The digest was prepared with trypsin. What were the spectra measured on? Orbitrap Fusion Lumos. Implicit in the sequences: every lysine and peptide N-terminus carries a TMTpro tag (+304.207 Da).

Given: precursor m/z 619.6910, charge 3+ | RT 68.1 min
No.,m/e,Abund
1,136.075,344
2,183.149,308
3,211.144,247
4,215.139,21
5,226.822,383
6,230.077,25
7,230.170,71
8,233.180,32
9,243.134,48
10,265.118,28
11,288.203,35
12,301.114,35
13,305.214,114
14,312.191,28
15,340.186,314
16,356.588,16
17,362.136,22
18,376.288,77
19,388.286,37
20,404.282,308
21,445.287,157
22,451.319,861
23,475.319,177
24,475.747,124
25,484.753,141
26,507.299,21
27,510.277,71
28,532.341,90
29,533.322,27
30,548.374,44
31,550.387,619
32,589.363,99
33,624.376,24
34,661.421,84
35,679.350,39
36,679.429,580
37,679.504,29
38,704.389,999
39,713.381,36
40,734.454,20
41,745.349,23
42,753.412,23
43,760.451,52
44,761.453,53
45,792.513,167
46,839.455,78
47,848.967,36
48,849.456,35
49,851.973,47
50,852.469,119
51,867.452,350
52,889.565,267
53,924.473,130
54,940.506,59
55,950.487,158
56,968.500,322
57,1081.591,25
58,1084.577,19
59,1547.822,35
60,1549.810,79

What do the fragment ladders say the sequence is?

The precursor has m/z 619.6910 and charge 3+, which gives a neutral mass of 1856.051 Da.

Reading the y ions from the C-terminus, with water plus a proton (19.018) as the start:
y1 451.319: +432.301 = K(+304.21)
y2 550.387: +99.068 = V
y3 679.429: +129.042 = E
y4 792.513: +113.084 = L/I
y5 889.565: +97.052 = P
Gap from the last y ion to MH+: 967.49 = an unassigned stretch

Stepping through the b ions from the N-terminus, beginning from a proton (1.007):
b1 404.282: +403.275 = V with the terminal +304.21
b2 475.319: +71.037 = A
b3 532.341: +57.022 = G
b4 589.363: +57.022 = G
b5 704.389: +115.026 = D
b6 867.452: +163.063 = Y
b7 968.500: +101.048 = T

The sequence assigned to this spectrum is VAGGDYTPLEVK, and its computed mass is 1856.054 Da. Note that the steps do not separate L from I.

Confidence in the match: high
Peak assignments:
* 136.075 = imm(Y)
* 183.149 = internal-PL-CO
* 211.144 = internal-PL
* 215.139 = internal-LE-CO
* 230.077 = internal-GGD
* 243.134 = internal-LE
* 265.118 = internal-YT
* 301.114 = internal-AGGD
* 305.214 = intact tag
* 312.191 = internal-TPL
* 340.186 = internal-PLE
* 376.288 = a1
* 404.282 = b1
* 445.287 = y5²⁺
* 451.319 = y1
* 475.319 = b2
* 532.341 = b3
* 550.387 = y2
* 589.363 = b4
* 661.421 = y3-H2O
* 679.429 = y3
* 704.389 = b5
* 792.513 = y4
* 839.455 = a6
* 867.452 = b6
* 889.565 = y5
* 940.506 = a7
* 950.487 = b7-H2O
* 968.500 = b7